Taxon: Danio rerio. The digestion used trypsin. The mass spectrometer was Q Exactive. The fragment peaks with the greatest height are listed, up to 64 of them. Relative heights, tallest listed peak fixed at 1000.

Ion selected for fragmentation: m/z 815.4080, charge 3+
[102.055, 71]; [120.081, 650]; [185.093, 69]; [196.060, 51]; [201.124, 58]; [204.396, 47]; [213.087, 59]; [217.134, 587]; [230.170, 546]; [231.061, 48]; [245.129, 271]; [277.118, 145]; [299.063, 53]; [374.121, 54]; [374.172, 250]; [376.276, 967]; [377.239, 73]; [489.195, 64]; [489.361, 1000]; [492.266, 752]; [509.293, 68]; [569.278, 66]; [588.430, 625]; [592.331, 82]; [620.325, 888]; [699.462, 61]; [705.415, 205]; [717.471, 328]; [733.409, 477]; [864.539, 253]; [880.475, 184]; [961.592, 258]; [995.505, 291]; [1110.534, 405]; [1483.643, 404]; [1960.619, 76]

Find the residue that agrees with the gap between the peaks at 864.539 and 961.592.
Subtraction gives 97.053, which matches the residue mass of proline (P) (97.053).

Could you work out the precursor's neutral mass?
The expression (m/z − 1.00728) × 3 evaluates to 2443.202 Da.

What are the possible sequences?
[+229.1629]-FDQLFDDEEDPFEVLK[+229.1629] - 99%

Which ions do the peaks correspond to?
E immonium 102.055, F immonium 120.081, int(DP-CO) 185.093, int(DP) 213.087, int(PF-CO) 217.134, intact tag 230.170, int(DD) 231.061, int(PF) 245.129, int(FE) 277.118, int(DEE) 374.121, int(PFE) 374.172, y1 376.276, b1 377.239, int(EDPF) 489.195, y2 489.361, b2 492.266, y3 588.430, a3 592.331, b3 620.325, y4-H2O 699.462, a4 705.415, y4 717.471, b4 733.409, y5 864.539, b5 880.475, y6 961.592, b6 995.505, b7 1110.534, b10 1483.643

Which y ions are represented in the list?
y1, y2, y3, y4, y5 and y6.

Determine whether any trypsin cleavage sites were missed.
There are none.

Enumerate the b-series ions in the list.
b1, b2, b3, b4, b5, b6, b7 and b10.